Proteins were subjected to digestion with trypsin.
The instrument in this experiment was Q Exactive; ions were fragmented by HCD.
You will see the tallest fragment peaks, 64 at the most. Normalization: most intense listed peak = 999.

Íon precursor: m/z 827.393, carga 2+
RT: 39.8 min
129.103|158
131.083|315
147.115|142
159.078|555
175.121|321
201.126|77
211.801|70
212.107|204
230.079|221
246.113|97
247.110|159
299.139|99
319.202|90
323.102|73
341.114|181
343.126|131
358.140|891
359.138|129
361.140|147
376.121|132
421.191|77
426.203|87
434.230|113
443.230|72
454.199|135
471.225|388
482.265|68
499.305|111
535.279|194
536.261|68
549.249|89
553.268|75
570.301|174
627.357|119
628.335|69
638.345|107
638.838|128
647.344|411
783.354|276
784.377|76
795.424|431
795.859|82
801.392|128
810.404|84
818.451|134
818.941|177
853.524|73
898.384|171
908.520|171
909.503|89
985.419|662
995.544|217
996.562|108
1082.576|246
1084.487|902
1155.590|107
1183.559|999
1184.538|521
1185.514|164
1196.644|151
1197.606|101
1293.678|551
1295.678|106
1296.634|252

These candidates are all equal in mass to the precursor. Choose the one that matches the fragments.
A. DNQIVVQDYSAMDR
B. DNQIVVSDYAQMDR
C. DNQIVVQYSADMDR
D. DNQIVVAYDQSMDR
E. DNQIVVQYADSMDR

Answer: B
b and y ions matched: 9 for A, 12 for B, 9 for C, 9 for D and 9 for E.

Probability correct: 99%
Identified fragments: 175.121: y1, 230.079: b2, 341.114: b3-17, 358.140: b3, 421.191: y3, 443.230: a4, 454.199: b4-17, 471.225: b4, 549.249: y4, 553.268: b5-17, 570.301: b5, 783.354: y6, 898.384: y7, 985.419: y8, 1084.487: y9, 1183.559: y10, 1296.634: y11